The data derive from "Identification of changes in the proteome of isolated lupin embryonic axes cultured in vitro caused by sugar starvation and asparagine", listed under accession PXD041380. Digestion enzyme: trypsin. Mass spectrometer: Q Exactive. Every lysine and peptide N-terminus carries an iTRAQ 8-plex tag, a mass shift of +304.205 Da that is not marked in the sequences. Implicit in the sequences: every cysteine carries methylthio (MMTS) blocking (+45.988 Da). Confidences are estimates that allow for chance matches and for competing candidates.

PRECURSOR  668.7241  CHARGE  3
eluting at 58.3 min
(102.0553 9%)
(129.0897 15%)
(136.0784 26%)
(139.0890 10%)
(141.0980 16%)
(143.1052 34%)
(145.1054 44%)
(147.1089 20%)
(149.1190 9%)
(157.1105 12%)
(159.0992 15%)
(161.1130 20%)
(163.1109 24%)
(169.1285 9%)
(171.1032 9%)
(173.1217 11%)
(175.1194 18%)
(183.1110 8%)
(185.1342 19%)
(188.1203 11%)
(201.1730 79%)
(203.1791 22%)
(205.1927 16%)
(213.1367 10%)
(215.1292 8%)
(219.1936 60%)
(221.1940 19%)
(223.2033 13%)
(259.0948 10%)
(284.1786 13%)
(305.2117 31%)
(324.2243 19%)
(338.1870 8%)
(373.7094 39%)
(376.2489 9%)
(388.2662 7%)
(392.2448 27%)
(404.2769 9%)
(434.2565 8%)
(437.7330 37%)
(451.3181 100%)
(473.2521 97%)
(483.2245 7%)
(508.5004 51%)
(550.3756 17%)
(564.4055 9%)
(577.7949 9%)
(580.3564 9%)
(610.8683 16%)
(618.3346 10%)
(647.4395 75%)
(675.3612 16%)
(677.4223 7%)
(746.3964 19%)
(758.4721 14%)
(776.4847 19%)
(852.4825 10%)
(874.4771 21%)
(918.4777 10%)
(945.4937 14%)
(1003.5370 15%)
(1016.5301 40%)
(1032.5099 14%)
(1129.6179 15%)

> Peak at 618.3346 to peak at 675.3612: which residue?
A gap of 57.0266 fits glycine (G), residue mass 57.0215.

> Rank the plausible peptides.
* SPEGAQAALVEPVK [0.99]

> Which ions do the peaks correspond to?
{"imm(E)": 102.0553, "cleaved tag": 305.2117, "y3++": 324.2243, "b1": 392.2448, "y1": 451.3181, "b3": 618.3346, "y3": 647.4395, "b4": 675.3612, "b5": 746.3964, "y4-H2O": 758.4721, "y4": 776.4847, "b7": 945.4937, "b8": 1016.5301, "b9": 1129.6179}

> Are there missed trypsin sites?
There are none.

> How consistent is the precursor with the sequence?
Referenced to the computed m/z of 668.7244, the error is -0.4 ppm.

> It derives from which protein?
Putative RNA recognition motif domain-containing protein (Lalb_Chr19g0133881, A0A6A5NQI5, Lupinus albus), residues 214 to 227; number of other genes with the same peptide: 1.

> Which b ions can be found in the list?
b1, b3, b4, b5, b7, b8 and b9.